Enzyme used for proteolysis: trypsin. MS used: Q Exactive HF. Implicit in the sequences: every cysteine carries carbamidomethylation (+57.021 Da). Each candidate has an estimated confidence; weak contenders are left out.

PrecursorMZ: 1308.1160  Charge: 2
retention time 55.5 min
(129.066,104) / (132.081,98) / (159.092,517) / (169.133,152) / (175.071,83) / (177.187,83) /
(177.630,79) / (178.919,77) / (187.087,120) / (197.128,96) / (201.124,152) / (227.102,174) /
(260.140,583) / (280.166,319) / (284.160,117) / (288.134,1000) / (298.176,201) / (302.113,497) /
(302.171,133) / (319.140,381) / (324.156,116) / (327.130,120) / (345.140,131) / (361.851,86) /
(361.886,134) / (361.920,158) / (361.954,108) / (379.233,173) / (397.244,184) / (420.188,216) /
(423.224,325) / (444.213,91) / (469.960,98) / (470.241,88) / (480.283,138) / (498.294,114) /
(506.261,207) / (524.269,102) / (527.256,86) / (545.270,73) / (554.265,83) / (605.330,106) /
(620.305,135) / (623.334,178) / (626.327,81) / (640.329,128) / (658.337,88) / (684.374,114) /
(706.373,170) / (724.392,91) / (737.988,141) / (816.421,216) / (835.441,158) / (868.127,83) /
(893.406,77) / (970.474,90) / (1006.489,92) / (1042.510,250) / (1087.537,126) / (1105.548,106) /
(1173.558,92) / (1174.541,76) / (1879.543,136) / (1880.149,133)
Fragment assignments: 319.140 (y2+ +WN), 420.188 (y3+ +T), 620.305 (y5+ +TV), 816.421 (y7+ +PV), 1042.510 (y9+ +PE), 1173.558 (y10+ +M), 175.071 (b2+ +SS), 893.406 (b9+), 1006.489 (b10+ +L), 1105.548 (b11+ +V), 302.113 (y2-NH3+), 345.140 (b4-H2O+), 444.213 (b5-H2O+), 658.337 (b7-H2O+), 1087.537 (b11-H2O+), 280.166 (int(PVT-H2O)), 284.160 (int(TVT-H2O)), 298.176 (int(PVT)), 302.171 (int(TVT)), 324.156 (int(PEP)), 397.244 (int(PVTV)), 423.224 (int(PEPV)), 498.294 (int(PVTVT)), 524.269 (int(PEPVT)), 684.374 (int(PVTVTW)), 159.092 (imm W)
Sequence: SSSTVTLGCLVSSYMPEPVTVTWN (confidence 90%)
Modifications: only the fixed ones; Molecular formula: C114H179N27O39S2; Mass error: -4.6 ppm; Matched intensity: 45%; Backbone bonds with an ion: 10 of 23; Neutral mass: 2614.217 Da; Termini: one end was not made by the enzyme